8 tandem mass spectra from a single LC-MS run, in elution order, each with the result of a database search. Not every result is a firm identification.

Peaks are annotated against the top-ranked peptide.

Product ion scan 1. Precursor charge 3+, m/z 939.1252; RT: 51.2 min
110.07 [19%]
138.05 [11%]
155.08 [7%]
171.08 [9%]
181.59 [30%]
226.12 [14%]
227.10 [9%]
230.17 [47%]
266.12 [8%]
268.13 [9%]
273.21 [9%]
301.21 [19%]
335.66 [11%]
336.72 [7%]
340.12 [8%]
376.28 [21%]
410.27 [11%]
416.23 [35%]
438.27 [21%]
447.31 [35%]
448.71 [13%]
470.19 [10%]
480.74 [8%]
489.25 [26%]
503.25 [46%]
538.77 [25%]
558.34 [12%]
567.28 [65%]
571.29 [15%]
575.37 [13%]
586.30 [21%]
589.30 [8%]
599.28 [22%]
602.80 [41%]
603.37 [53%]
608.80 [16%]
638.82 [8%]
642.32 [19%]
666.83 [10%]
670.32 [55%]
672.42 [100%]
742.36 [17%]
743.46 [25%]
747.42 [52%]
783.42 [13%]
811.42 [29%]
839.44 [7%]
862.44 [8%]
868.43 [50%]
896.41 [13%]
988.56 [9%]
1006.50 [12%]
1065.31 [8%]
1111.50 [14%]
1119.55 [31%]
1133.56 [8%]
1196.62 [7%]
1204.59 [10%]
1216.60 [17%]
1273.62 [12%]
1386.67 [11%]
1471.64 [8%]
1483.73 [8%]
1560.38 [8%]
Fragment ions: 376.28 y1 +K[TMT6plex]; 447.31 y2 +A; 575.37 y3 +Q; 672.42 y4 +P; 336.72 y4(2+); 743.46 y5 +A; 988.56 y8 +GST; 301.21 b1 +[TMT6plex]-A; 438.27 b2 +H; 599.28 b9(2+); 558.34 y3-NH3; 273.21 a1; 410.27 a2; 110.07 imm(H); 230.17 tag ion
Likeliest peptide: [TMT6plex]-AHC[Carbamidomethyl]APESQSSGEGGGGQGSTAPQAK[TMT6plex] selected as M+1
Confidence: 90%
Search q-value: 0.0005

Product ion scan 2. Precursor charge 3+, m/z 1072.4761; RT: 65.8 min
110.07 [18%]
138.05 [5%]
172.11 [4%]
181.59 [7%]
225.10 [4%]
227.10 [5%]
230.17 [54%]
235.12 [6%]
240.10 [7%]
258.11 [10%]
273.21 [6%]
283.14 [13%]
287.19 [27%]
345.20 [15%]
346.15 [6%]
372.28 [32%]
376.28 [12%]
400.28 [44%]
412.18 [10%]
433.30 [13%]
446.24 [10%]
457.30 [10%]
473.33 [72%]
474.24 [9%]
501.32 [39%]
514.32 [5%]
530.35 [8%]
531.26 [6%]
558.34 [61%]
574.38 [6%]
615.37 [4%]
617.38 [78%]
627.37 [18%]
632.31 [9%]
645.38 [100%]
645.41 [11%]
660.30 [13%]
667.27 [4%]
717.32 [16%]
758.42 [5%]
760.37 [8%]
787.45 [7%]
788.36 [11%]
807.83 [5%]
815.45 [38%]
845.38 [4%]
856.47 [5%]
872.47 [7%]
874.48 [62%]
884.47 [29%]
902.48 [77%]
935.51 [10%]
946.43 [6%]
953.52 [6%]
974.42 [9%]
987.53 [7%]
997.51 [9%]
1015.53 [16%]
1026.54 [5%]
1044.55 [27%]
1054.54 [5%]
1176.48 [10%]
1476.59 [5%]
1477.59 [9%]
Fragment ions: 376.28 y1 +K[TMT6plex]; 473.33 y2 +P; 574.38 y3 +T; 645.41 y4 +A; 345.20 b1 +[TMT6plex]-D; 474.24 b2 +E; 531.26 b3 +G; 660.30 b4 +E; 717.32 b5 +G; 788.36 b6 +A; 845.38 b7 +G; 974.42 b8 +E; 1176.48 b10 +SD; 1476.59 b14; 446.24 a2; 632.31 a4; 760.37 a6; 946.43 a8; 110.07 imm(H); 230.17 tag ion; 1477.59 b14 isotope
Likeliest peptide: [TMT6plex]-DEGEGAGESDGAGDHPEP[Oxidation]GQEMGDATPK[TMT6plex] selected as M+1
Confidence: 60%
Not ruled out: [TMT6plex]-DEGEGAGESDGAGDHPEPGQEM[Oxidation]GDATPK[TMT6plex] selected as M+1, 35%

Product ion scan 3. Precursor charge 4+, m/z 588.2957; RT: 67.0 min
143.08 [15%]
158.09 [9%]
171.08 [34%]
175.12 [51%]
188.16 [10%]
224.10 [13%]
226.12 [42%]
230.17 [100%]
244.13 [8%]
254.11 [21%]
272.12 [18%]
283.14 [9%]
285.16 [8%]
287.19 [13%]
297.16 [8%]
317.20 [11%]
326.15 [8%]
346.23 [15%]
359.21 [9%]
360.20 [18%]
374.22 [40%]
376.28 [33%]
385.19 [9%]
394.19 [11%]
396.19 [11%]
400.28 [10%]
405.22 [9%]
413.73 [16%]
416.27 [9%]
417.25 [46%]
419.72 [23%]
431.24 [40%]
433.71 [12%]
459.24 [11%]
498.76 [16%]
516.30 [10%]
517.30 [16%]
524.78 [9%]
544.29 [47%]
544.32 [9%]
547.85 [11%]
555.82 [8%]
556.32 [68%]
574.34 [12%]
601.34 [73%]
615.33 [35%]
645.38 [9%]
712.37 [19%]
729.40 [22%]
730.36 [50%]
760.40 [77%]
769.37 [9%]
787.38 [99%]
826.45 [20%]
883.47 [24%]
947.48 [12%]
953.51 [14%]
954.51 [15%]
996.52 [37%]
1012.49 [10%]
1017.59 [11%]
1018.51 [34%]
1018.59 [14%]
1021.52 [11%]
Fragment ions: 175.12 y1 +R; 360.20 y3 +GQ; 431.24 y4 +A; 544.32 y5 +I; 601.34 y6 +G; 729.40 y7 +Q; 826.45 y8 +P; 413.73 y8(2+); 883.47 y9 +G; 996.52 y10 +P[Oxidation]; 498.76 y10(2+); 287.19 b1 +[TMT6plex]-G; 374.22 b2 +S; 544.29 b4 +P[Oxidation]G; 615.33 b5 +A; 730.36 b6 +D; 787.38 b7 +G; 1012.49 b10 +PAG; 158.09 y1-NH3; 712.37 y7-NH3; 405.22 y8-NH3(2+); 769.37 b7-H2O; 346.23 a2; 516.30 a4; 143.08 P[Oxidation]G-CO internal; 171.08 P[Oxidation]G internal; 226.12 PQ internal; 254.11 P[Oxidation]GT-H2O internal; 272.12 P[Oxidation]GT internal; 283.14 GPQ internal; 297.16 PAGA internal; 396.19 P[Oxidation]GPQ internal; 230.17 tag ion
Likeliest peptide: [TMT6plex]-GSP[Oxidation]GADGPAGAP[Oxidation]GTP[Oxidation]GPQGIAGQR
Confidence: 70%

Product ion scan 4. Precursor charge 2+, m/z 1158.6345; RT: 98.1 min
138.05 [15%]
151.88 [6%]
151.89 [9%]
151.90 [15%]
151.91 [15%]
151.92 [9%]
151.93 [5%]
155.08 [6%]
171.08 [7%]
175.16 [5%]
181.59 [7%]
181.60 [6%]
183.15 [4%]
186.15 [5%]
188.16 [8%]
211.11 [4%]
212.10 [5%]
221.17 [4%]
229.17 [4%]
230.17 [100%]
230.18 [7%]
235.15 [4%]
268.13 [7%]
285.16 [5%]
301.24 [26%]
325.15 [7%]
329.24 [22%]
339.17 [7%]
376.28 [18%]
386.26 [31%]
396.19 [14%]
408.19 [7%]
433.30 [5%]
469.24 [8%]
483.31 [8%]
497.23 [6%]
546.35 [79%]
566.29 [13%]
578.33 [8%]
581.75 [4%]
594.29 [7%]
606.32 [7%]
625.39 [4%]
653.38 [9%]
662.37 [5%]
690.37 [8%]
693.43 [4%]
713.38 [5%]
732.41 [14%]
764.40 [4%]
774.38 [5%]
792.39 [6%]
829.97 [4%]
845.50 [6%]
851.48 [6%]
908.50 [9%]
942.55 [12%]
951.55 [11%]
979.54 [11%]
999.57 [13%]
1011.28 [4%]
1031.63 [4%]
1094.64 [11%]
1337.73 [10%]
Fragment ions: 376.28 y1 +K[TMT6plex]; 433.30 y2 +G; 546.35 y3 +P[Oxidation]; 732.41 y5 +GE; 845.50 y6 +L; 942.55 y7 +P; 999.57 y8 +G; 1337.73 y12; 329.24 b1 +[TMT6plex]-V; 386.26 b2 +G; 483.31 b3 +P; 653.38 b5 +P[Oxidation]G; 851.48 b7 +PT; 908.50 b8 +G; 979.54 b9 +A; 301.24 a1; 625.39 a5; 951.55 a9; 268.13 GPP[Oxidation] internal; 325.15 GPP[Oxidation]G internal; 339.17 AP[Oxidation]GP internal; 396.19 P[Oxidation]GPAG internal; 497.23 P[Oxidation]GPTGA internal; 230.17 tag ion
Likeliest peptide: [TMT6plex]-VGPP[Oxidation]GPTGAP[Oxidation]GPAGPLGEP[Oxidation]GK[TMT6plex]
Confidence: 70%

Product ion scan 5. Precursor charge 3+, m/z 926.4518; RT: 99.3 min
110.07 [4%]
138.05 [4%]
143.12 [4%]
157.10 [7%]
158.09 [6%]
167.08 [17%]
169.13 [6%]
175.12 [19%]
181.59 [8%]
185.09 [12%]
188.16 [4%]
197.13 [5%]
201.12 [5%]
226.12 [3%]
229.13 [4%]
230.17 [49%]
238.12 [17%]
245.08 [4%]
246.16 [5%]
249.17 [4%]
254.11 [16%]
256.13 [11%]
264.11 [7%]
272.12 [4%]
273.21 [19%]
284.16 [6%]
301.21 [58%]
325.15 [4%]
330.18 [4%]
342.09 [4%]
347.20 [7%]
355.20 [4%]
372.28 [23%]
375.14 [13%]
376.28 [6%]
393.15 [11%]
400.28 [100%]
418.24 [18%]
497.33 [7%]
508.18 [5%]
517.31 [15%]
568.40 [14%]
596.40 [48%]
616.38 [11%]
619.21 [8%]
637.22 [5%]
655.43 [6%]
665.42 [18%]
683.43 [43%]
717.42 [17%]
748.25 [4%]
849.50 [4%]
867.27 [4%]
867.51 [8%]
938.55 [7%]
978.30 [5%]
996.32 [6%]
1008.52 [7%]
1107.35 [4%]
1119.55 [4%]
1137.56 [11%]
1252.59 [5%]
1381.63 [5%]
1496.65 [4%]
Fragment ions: 175.12 y1 +R; 246.16 y2 +A; 347.20 y3 +T; 418.24 y4 +A; 517.31 y5 +V; 616.38 y6 +V; 717.42 y7 +T; 1008.52 y10 +D[Dehydrated]GH; 1137.56 y11 +E; 1252.59 y12 +D; 1381.63 y13 +E; 1496.65 y14 +D; 301.21 b1 +[TMT6plex]-A; 400.28 b2 +V; 497.33 b3 +P; 596.40 b4 +V; 683.43 b5 +S; 867.51 b7 +PS; 938.55 b8 +A; 158.09 y1-NH3; 229.13 y2-NH3; 330.18 y3-NH3; 1119.55 y11-H2O; 665.42 b5-H2O; 849.50 b7-H2O; 273.21 a1; 372.28 a2; 568.40 a4; 655.43 a5; 157.10 SP-CO internal; 167.08 SP-H2O internal; 169.13 VP-CO internal; 185.09 SP internal; 197.13 VP internal; 201.12 TV internal; 238.12 PSA-H2O internal; 245.08 ED internal; 254.11 SPS-H2O internal; 256.13 PSA internal; 272.12 SPS internal; 284.16 PVS internal; 342.09 DED[Dehydrated] internal; 355.20 PSAV internal; 393.15 D[Dehydrated]GHT internal; 110.07 imm(H); 230.17 tag ion
Likeliest peptide: [TMT6plex]-AVPVSPSAVEDDEDED[Dehydrated]GHTVVATAR
Confidence: 80%

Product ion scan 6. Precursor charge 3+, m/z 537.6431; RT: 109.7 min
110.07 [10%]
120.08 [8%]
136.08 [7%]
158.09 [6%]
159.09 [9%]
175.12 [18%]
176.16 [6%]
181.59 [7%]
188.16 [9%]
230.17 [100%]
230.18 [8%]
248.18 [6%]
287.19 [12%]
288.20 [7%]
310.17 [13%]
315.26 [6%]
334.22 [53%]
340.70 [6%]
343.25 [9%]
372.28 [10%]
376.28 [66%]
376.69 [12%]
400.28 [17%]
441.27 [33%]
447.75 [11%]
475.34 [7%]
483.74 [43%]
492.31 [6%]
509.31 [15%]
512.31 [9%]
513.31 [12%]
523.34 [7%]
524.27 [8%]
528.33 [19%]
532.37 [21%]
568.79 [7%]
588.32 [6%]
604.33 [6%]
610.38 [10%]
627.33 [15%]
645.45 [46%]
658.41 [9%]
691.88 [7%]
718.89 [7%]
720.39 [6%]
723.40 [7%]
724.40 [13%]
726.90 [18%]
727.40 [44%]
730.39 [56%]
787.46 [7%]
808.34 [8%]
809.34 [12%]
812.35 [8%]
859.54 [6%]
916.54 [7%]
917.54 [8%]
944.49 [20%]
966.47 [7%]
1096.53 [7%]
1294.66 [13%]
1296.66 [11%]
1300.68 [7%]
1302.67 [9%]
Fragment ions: 376.28 y1 +K[TMT6plex]; 475.34 y2 +V; 532.37 y3 +G; 645.45 y4 +I; 441.27 y6(2+) +VD[Cation:Na]; 287.19 b1 +[TMT6plex]-G; 400.28 b2 +L; 528.33 b3 +Q; 730.39 b5 +SD; 966.47 b7 +VD[Cation:Na]; 372.28 a2; 230.17 tag ion
Likeliest peptide: [TMT6plex]-GLQSDVDIGVK[TMT6plex] plus a sodium ion in place of a proton (+21.982 Da), site not determined
Confidence: 90%

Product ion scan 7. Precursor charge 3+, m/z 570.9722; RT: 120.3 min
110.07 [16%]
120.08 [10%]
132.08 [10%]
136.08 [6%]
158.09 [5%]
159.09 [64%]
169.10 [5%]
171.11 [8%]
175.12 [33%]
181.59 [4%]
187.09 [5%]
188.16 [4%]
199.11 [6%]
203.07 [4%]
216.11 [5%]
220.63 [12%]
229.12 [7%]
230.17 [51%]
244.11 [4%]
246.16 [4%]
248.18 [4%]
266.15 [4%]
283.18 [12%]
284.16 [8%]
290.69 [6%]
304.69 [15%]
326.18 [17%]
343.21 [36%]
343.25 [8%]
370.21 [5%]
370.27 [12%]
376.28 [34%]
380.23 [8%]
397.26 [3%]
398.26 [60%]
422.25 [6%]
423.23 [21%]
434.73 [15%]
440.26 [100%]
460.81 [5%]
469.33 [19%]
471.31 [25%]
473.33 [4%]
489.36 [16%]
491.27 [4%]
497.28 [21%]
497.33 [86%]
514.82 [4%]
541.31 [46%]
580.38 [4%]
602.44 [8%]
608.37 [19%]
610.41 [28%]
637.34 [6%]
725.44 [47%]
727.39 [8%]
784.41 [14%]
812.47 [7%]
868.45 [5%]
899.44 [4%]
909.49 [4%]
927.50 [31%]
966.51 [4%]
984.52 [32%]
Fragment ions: 175.12 y1 +R; 246.16 y2 +A; 343.21 y3 +P; 440.26 y4 +P; 220.63 y4(2+); 541.31 y5 +T; 727.39 y6 +W; 784.41 y7 +G; 899.44 y8 +D; 398.26 b2 +[TMT6plex]-PA; 497.33 b3 +V; 610.41 b4 +L; 725.44 b5 +D; 812.47 b6 +S; 927.50 b7 +D; 984.52 b8 +G; 158.09 y1-NH3; 326.18 y3-NH3; 422.25 y4-H2O; 423.23 y4-NH3; 909.49 b7-H2O; 966.51 b8-H2O; 370.27 a2; 469.33 a3; 169.10 PA internal; 171.11 AV internal; 199.11 TP internal; 203.07 DS internal; 216.11 GW-CO internal; 229.12 LD internal; 244.11 GW internal; 266.15 PPA internal; 159.09 imm(W); 230.17 tag ion
Likeliest peptide: [TMT6plex]-PAVLDSDGWTPPAR
Confidence: 99%
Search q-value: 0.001

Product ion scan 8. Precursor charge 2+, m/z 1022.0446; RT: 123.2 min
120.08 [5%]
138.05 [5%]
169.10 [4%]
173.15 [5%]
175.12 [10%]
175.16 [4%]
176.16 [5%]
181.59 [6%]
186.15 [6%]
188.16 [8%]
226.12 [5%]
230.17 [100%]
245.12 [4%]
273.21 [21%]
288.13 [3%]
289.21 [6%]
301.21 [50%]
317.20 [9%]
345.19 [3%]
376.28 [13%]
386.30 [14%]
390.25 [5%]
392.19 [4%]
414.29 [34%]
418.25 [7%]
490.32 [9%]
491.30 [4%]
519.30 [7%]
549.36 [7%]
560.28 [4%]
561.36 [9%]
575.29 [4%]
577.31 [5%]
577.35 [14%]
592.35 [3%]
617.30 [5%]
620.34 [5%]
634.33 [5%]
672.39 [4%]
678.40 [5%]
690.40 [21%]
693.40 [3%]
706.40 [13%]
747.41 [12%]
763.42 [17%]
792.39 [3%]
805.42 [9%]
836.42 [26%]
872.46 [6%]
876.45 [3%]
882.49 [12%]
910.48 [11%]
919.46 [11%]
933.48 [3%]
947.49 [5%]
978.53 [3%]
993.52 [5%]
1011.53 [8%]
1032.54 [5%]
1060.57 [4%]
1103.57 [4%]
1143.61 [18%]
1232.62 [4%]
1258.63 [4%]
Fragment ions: 376.28 y1 +K[TMT6plex]; 490.32 y2 +N; 561.36 y3 +A; 690.40 y4 +E; 805.42 y5 +N[Deamidated]; 933.48 y6 +Q; 1032.54 y7 +V; 301.21 b1 +[TMT6plex]-A; 414.29 b2 +I; 577.35 b3 +Y; 706.40 b4 +E; 763.42 b5 +G; 910.48 b6 +F; 1011.53 b7 +T; 672.39 y4-H2O; 993.52 b7-H2O; 273.21 a1; 386.30 a2; 549.36 a3; 678.40 a4; 882.49 a6; 120.08 imm(F); 230.17 tag ion
Likeliest peptide: [TMT6plex]-AIYEGFTVQN[Deamidated]EANK[TMT6plex]
Confidence: 99%
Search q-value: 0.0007

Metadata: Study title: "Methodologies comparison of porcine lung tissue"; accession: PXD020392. Organism: Sus scrofa domesticus. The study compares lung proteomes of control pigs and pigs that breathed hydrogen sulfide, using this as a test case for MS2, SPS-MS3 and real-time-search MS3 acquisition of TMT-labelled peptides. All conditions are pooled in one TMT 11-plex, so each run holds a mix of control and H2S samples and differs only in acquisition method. Conditions of this sample: material: lung tissue; tmt mix: control and hydrogen sulfide inhalation lung samples; fraction: fraction 4. For digestion, trypsin was used. Mass spectrometer: Orbitrap Fusion Lumos. Fragmentation method: HCD.